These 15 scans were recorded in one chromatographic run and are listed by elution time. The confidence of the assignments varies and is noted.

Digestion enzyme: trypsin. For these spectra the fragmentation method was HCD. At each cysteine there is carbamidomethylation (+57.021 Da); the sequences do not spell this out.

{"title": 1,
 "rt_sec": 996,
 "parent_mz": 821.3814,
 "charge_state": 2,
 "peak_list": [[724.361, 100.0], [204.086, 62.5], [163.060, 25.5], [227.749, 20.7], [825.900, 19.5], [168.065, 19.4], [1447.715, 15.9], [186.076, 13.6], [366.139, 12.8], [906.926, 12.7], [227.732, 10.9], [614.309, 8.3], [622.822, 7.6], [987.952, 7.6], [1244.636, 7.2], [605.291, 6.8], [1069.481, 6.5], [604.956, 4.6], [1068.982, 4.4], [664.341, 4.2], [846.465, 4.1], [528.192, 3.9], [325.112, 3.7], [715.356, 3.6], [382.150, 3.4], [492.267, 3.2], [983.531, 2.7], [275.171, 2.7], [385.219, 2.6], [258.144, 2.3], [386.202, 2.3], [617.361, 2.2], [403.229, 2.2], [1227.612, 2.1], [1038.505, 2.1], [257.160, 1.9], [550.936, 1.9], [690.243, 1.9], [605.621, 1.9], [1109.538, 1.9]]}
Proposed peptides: {"EGTGSTATSSSSTGGAVGK": "60%"}
Fragment ions: y12 1038.505 | y13 1109.538

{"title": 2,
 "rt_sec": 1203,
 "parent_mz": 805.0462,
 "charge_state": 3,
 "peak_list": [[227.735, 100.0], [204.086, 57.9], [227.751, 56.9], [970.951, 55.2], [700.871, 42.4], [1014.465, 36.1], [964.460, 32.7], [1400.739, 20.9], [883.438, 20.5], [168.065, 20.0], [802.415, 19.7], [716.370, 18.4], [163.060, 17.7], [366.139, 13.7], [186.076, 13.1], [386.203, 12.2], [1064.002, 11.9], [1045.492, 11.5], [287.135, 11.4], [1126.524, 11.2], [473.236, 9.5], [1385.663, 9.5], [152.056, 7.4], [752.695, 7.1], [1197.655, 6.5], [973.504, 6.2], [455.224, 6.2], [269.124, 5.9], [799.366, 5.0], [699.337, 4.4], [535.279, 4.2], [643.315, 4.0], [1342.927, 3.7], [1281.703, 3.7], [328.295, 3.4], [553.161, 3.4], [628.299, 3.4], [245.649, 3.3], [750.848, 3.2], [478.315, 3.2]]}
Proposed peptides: {"ASQVSPSEQNPEADEKPSGQATR": "90%"}
Modified residues: none | Molecular formula: C97H157N31O41 | Bond coverage: 6 of 22
Fragment ions: y18^2+ 970.951 | y19^2+ 1014.465 | y7 716.370 | b4 386.203 | y20^2+ 1064.002 | b3 287.135 | b5 473.236 | y13 1385.663 | y9 973.504 | b5-H2O 455.224 | b3-H2O 269.124 | prec-NH3^3+ 799.366 | y7-NH3 699.337

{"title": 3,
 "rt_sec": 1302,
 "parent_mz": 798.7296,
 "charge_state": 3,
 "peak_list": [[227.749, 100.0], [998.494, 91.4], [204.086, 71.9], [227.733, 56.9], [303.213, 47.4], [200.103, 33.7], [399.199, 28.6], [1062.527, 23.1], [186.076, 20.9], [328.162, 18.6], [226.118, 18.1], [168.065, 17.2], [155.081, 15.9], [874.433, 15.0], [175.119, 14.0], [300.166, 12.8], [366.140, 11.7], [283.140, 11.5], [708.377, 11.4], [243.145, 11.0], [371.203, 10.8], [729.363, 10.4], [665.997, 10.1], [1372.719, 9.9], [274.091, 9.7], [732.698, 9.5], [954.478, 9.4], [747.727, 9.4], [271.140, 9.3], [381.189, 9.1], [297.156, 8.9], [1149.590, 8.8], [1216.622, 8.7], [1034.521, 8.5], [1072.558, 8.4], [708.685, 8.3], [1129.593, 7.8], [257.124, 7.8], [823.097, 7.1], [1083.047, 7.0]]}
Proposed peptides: {"GAAAGAPSSSGAHGVSGVVSGGSAPDKR": "90%"}
Modified residues: none | Molecular formula: C97H160N34O37 | Bond coverage: 10 of 27
Fragment ions: y22^2+ 998.494 | y2 303.213 | b3 200.103 | b6 399.199 | y24^2+ 1062.527 | b5 328.162 | int(GAP) 226.118 | y9 874.433 | y1 175.119 | a5 300.166 | a4 243.145 | a6 371.203 | y15 1372.719 | b4 271.140 | b6-H2O 381.189 | int(AGAP) 297.156 | y13 1216.622 | y12 1129.593

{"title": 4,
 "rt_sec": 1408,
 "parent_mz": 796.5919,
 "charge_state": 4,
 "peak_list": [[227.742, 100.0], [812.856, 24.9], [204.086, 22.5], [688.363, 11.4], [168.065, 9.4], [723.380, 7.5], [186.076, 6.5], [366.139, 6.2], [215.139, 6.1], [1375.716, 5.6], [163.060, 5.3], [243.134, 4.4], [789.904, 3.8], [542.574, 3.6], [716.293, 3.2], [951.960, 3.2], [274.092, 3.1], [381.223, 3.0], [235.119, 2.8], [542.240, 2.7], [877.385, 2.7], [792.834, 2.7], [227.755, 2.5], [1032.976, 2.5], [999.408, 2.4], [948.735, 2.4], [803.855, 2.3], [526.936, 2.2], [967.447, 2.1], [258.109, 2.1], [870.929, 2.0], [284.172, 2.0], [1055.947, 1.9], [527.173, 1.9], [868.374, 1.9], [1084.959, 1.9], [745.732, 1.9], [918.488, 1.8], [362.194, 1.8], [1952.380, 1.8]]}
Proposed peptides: {"ELVGDTGSQEGDNEQPSGSEAEEDPSASPHK": "60%"}
Fragment ions: y16^2+ 812.856 | y7 723.380 | a2 215.139 | b2 243.134 | y16^3+ isotope 542.574 | y3 381.223 | y16^3+ 542.240 | y16-H2O^2+ 803.855 | y9 967.447 | y2 284.172 | y20^2+ 1055.947 | y17-NH3^2+ 868.374 | y7^2+ 362.194

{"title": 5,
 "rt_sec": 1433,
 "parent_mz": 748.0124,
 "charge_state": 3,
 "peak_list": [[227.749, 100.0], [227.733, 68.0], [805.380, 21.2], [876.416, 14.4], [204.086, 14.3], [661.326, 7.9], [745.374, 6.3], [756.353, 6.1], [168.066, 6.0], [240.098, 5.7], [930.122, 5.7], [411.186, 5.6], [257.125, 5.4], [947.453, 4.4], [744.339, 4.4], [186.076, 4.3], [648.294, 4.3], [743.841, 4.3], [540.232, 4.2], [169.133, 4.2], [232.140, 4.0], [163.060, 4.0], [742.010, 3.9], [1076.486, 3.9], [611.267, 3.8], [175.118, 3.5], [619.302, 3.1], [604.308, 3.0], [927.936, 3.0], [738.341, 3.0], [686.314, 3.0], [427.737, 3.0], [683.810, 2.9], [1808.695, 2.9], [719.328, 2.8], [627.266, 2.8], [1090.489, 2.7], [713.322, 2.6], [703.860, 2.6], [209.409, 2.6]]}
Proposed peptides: {"QQPVSESPPTDEAAGSGGSEVGR": "90%"}
Modified residues: none | Molecular formula: C90H144N28O39 | Bond coverage: 10 of 22
Fragment ions: y9 805.380 | y10 876.416 | y7 661.326 | b7 756.353 | b2-NH3 240.098 | int(ESPP) 411.186 | b2 257.125 | y11 947.453 | y16^2+ isotope 744.339 | y16^2+ 743.841 | int(PPTDE) 540.232 | y2 232.140 | prec-H2O^3+ 742.010 | y12 1076.486 | int(PPTDEA) 611.267 | y1 175.118 | y6 604.308 | b7-H2O 738.341 | y15-H2O^2+ 686.314

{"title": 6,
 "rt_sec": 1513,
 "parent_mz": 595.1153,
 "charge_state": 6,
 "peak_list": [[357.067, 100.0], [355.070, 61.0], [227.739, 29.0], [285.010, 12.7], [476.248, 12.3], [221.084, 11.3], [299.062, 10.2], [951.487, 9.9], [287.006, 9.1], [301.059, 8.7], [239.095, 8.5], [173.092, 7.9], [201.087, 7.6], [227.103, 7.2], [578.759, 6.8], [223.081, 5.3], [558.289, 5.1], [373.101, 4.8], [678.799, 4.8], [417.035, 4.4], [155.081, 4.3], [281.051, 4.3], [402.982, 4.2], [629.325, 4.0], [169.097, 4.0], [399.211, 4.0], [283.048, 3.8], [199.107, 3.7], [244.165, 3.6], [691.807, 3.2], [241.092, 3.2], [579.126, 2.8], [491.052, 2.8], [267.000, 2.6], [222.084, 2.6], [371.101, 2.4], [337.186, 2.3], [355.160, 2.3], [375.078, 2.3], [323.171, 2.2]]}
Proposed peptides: {"AEPEKSEGAAEEQPEPAPAPEQEAAAPGPAAGGEAPK": "60%"}
Fragment ions: y11^2+ 476.248 | y11 951.487 | a2 173.092 | b2 201.087 | y6 558.289 | b13^2+ 678.799 | y7 629.325 | y9^2+ 399.211 | y2 244.165

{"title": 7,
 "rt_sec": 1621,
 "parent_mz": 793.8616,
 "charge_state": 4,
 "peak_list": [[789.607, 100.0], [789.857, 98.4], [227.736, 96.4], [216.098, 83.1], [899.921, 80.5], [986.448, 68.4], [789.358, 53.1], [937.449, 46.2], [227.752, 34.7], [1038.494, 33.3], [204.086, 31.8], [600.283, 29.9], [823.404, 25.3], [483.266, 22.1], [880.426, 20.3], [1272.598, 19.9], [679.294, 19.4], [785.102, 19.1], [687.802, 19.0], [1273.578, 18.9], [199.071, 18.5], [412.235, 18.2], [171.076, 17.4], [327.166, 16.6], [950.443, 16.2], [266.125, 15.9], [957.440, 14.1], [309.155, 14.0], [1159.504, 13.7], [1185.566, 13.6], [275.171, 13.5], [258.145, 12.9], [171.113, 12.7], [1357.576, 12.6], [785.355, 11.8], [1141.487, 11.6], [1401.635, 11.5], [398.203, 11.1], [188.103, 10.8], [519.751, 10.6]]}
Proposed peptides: {"TNSDSALHQSTMTPTQAESFTGGPQDAHQK": "90%"}
Modified residues: none | Molecular formula: C130H202N40O51S | Bond coverage: 14 of 29
Fragment ions: prec-NH3^4+ 789.607 | prec-NH3^4+ isotope 789.857 | b2 216.098 | y17^2+ 899.921 | y28^3+ 986.448 | prec-H2O^4+ 789.358 | y9 937.449 | y10 1038.494 | y17^3+ 600.283 | y7 823.404 | y4 483.266 | y8 880.426 | y12 1272.598 | b13-NH3^2+ 679.294 | b13^2+ 687.802 | b2-NH3 199.071 | y3 412.235 | int(PTQ) 327.166 | y18^2+ 950.443 | int(HQ) 266.125 | y27^3+ 957.440 | int(PTQ-H2O) 309.155 | y11 1185.566 | y2 275.171 | y2-NH3 258.145 | b13-NH3 1357.576 | y13 1401.635 | int(PTQA) 398.203 | a2 188.103 | y10^2+ 519.751

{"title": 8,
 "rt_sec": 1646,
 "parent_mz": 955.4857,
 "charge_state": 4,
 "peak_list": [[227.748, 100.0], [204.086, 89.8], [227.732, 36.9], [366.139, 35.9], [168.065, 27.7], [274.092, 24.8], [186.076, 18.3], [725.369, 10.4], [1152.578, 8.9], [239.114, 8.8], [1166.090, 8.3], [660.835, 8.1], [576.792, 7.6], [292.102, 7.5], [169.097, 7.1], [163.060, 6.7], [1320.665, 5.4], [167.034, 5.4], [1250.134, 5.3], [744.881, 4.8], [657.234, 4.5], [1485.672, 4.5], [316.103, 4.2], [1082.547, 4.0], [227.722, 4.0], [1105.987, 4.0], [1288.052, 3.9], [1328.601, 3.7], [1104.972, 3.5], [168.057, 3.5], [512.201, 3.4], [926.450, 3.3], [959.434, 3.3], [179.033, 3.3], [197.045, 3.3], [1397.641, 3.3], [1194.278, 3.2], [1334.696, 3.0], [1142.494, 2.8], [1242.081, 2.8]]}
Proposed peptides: {"THPTPVPSEAAVPQRPVPEGDPAPAPAPASATPATSGHR": "60%"}
Fragment ions: y7 725.369 | y12 1152.578 | b2 239.114 | b23^2+ 1166.090 | y14^2+ 660.835 | y12^2+ 576.792 | y14 1320.665 | b25^2+ 1250.134 | y16^2+ 744.881 | y37^3+ 1194.278

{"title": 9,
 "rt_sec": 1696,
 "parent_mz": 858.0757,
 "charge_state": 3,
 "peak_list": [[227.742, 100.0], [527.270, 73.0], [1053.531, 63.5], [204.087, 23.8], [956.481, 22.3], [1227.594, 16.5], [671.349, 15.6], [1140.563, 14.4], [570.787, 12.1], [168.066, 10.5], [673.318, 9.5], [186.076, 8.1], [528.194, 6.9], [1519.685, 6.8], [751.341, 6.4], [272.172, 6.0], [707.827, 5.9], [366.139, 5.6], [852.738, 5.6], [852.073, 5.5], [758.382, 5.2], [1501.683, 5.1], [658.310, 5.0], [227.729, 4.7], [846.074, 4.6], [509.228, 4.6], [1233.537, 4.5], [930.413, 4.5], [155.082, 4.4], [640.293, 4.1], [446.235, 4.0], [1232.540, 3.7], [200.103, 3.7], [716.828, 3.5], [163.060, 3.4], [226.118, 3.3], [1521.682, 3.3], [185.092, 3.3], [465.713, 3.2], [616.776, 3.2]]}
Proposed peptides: {"QAEDTISNASSQLSSPPTSPQSSPR": "99%"}
Modified residues: none | Molecular formula: C104H170N32O44 | Bond coverage: 12 of 24
Fragment ions: y10^2+ 527.270 | y10 1053.531 | y9 956.481 | y12 1227.594 | y6 671.349 | y11 1140.563 | y11^2+ 570.787 | b5-NH3 528.194 | b15 1519.685 | y2 272.172 | prec-H2O^3+ 852.073 | y7 758.382 | b15-H2O 1501.683 | b6 658.310 | b12 isotope 1233.537 | b9 930.413 | b6-H2O 640.293 | y4 446.235 | b12 1232.540 | b2 200.103 | int(PQ) 226.118 | int(SP) 185.092

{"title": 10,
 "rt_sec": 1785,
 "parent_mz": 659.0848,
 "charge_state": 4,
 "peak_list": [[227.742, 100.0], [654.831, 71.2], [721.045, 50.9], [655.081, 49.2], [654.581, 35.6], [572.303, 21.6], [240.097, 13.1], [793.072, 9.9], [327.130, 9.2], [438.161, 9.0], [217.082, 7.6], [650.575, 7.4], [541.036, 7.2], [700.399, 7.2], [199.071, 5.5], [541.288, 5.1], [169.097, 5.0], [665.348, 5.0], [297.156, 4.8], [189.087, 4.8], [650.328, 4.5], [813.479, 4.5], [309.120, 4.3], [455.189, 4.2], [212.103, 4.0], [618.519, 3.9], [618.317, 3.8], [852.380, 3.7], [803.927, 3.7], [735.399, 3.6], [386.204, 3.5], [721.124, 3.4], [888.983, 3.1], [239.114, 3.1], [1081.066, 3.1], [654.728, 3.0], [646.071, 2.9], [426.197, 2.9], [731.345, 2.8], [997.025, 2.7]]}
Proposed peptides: {"QQSEPASELGHSLNENVLKPAQEK": "90%"}
Modified residues: none | Molecular formula: C111H181N33O41 | Bond coverage: 9 of 23
Fragment ions: prec-NH3^4+ 654.831 | y20^3+ 721.045 | prec-NH3^4+ isotope 655.081 | prec-H2O^4+ 654.581 | y5 572.303 | b2-NH3 240.097 | y22^3+ 793.072 | b3-NH3 327.130 | int(SE) 217.082 | y6 700.399 | int(SE-H2O) 199.071 | int(PA) 169.097 | int(PAQ) 297.156 | int(SE-CO) 189.087 | y7 813.479 | b4-H2O 455.189 | b16-H2O^2+ 852.380 | y14^2+ 803.927 | y13^2+ 735.399 | y3-H2O 386.204 | y16^2+ 888.983 | b2-H2O 239.114 | y20^2+ 1081.066 | int(PAQE) 426.197 | y18^2+ 997.025

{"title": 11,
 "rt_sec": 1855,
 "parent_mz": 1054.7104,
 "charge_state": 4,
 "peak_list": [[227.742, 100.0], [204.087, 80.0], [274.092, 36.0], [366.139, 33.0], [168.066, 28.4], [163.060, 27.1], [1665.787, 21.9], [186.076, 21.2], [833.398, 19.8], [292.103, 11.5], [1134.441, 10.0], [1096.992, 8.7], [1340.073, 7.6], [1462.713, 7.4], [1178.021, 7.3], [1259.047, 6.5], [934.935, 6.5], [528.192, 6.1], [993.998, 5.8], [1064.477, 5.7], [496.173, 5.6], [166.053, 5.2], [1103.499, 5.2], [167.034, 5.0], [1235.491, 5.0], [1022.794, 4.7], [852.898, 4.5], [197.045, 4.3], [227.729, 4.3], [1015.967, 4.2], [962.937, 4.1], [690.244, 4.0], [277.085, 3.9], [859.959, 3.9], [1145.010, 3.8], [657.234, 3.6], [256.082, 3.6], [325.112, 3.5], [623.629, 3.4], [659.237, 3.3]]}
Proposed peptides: {"NPHVQQAAQNAAM(+15.99)GAAQGAMNQPQTQYSATPNYTYSNEM(+15.99)": "55%"}
Fragment ions: y9 1134.441 | y4 496.173 | y1 166.053 | b22^2+ 1103.499 | y10 1235.491 | b17^2+ 852.898 | y2-H2O 277.085 | y5 659.237

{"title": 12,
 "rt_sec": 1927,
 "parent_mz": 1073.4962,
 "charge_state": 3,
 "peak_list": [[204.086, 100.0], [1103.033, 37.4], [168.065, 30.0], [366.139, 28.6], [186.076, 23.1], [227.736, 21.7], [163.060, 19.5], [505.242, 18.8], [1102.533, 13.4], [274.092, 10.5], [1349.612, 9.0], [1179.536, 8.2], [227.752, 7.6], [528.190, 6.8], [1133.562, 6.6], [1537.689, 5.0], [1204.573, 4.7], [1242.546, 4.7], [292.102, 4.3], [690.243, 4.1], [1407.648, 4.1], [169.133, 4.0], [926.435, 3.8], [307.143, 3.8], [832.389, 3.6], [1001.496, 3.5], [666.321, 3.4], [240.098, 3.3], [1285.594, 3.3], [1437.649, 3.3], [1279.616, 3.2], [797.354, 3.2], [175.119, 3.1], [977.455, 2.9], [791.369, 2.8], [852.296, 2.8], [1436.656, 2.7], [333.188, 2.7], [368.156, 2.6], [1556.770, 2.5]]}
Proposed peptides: {"CPSPNLQTQESPVATATSPTSSWSAQPTCK": "90%"}
Modified residues: only the fixed ones | Molecular formula: C134H212N38O50S2 | Bond coverage: 9 of 29
Fragment ions: y4 505.242 | y12 1349.612 | y14 1537.689 | b11 1242.546 | y2 307.143 | y13 isotope 1437.649 | b7 797.354 | y8 977.455 | y7 791.369 | y13 1436.656

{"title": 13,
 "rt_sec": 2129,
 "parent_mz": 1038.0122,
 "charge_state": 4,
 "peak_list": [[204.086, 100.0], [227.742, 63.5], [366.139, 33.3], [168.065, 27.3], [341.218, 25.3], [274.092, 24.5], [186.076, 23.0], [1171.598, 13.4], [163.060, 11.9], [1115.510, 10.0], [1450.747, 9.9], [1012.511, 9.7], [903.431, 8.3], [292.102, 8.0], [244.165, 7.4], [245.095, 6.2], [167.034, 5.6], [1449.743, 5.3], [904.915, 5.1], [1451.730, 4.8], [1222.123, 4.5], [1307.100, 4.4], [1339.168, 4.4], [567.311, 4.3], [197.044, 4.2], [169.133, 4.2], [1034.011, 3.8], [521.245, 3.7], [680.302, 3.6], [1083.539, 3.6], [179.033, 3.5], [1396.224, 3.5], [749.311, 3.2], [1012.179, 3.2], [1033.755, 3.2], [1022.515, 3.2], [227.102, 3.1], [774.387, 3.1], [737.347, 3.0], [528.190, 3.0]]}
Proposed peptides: {"APSHQGPVEPDPM(+15.99)LSFTPVTLQSRPEPSSGDGAPVPEPPK": "90%"}
Modified residues: oxidation on M13 | Molecular formula: C182H282N48O61S | Bond coverage: 11 of 39
Fragment ions: y3 341.218 | y23^2+ 1171.598 | b11 1115.510 | y29^3+ isotope 1012.511 | b9 903.431 | y2 244.165 | y24^2+ 1222.123 | y26^2+ 1339.168 | y5 567.311 | prec-NH3^4+ isotope 1034.011 | b5 521.245 | b13^2+ 680.302 | y29^3+ 1012.179 | prec-NH3^4+ 1033.755 | b8 774.387

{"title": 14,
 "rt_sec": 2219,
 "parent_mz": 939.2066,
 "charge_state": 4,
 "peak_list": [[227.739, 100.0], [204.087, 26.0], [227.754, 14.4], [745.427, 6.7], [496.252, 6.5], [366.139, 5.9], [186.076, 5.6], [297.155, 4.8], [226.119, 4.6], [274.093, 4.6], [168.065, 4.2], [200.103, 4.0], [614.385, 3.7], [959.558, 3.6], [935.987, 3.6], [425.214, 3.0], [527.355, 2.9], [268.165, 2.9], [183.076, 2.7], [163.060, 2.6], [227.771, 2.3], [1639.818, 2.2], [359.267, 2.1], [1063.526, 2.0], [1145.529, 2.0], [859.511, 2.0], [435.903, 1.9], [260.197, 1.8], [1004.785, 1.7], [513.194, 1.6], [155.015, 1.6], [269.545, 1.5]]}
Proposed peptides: {"AQPGAAPGLYQQSAEGSSGQGTATNSQSYTIMSPAVLK": "90%"}
Modified residues: none | Molecular formula: C159H253N45O58S | Bond coverage: 10 of 37
Fragment ions: y7 745.427 | b6 496.252 | b3 297.155 | b2 200.103 | y6 614.385 | y9 959.558 | b5 425.214 | y5 527.355 | b2-NH3 183.076 | y3 359.267 | y2 260.197

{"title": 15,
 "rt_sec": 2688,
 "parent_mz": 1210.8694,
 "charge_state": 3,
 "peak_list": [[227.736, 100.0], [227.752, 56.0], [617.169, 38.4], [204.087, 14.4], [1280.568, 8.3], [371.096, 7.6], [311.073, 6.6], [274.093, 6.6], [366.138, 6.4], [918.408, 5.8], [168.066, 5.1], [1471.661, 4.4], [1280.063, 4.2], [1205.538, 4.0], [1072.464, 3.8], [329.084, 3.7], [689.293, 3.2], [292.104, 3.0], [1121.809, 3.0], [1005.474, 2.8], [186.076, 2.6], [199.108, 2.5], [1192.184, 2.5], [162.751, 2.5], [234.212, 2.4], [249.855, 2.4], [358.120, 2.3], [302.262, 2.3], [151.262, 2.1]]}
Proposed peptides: {"CSLQAEPGQTPESQGGPAPEMDNLMDMLANTQGR": "60%"}
Fragment ions: b12-H2O 1280.568 | y16^2+ 918.408 | y28^2+ 1471.661 | y24^2+ 1280.063 | b10 1072.464 | b6 689.293 | y9 1005.474